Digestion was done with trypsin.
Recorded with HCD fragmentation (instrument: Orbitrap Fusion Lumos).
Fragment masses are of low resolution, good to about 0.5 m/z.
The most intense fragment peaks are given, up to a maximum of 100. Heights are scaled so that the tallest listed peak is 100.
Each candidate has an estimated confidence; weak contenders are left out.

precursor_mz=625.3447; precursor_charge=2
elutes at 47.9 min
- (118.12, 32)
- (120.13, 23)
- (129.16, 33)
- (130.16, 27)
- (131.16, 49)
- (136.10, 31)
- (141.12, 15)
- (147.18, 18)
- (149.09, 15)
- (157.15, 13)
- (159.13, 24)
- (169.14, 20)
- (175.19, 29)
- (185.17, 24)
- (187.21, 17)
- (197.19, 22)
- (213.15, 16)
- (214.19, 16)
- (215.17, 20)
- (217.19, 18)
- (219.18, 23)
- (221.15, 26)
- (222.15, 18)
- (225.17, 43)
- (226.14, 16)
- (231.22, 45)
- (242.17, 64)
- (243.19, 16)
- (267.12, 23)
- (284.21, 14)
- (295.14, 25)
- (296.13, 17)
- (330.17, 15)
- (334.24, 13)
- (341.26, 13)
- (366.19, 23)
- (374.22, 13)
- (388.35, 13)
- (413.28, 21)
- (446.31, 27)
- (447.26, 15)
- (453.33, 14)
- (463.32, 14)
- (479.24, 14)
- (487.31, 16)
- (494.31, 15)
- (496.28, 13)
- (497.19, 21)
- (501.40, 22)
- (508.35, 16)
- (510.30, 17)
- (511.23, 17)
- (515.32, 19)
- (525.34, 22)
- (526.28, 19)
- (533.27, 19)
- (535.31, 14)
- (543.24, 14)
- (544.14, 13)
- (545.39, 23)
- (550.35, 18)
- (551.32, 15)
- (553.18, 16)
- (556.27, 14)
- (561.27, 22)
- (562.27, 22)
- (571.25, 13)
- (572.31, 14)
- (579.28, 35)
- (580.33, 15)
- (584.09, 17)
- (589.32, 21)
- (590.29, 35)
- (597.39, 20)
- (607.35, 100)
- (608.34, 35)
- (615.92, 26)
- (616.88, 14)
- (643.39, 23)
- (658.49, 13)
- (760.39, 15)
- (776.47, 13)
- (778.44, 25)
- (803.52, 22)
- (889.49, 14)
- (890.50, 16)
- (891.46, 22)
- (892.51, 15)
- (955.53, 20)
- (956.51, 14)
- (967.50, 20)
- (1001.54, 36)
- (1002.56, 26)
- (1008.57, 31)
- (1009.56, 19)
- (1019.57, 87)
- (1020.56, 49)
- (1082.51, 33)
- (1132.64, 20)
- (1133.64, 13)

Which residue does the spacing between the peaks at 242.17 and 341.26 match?
Gap: 99.09 | Match: valine (V) | Residue mass: 99.07

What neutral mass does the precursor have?
1248.675 Da = 2 × (m/z − 1.00728).

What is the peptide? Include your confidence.
IQVEHPVSELV, confident, 99%

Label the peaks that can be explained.
118.12 y1 +V | 231.22 y2 +L | 447.26 y4 +SE | 643.39 y6 +PV | 1008.57 y9 +VEH | 242.17 b2 +IQ | 341.26 b3 +V | 607.35 b5 +EH | 803.52 b7 +PV | 890.50 b8 +S | 1019.57 b9 +E | 1132.64 b10 +L | 213.15 y2-H2O | 891.46 y8-H2O | 225.17 b2-NH3 | 453.33 b4-NH3 | 589.32 b5-H2O | 590.29 b5-NH3 | 1001.54 b9-H2O | 214.19 a2 | 608.34 b5 iso1 | 892.51 y8-H2O iso1 | 1009.56 y9 iso1 | 1020.56 b9 iso1 | 1133.64 b10 iso1

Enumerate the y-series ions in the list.
y1, y2, y4, y6 and y9.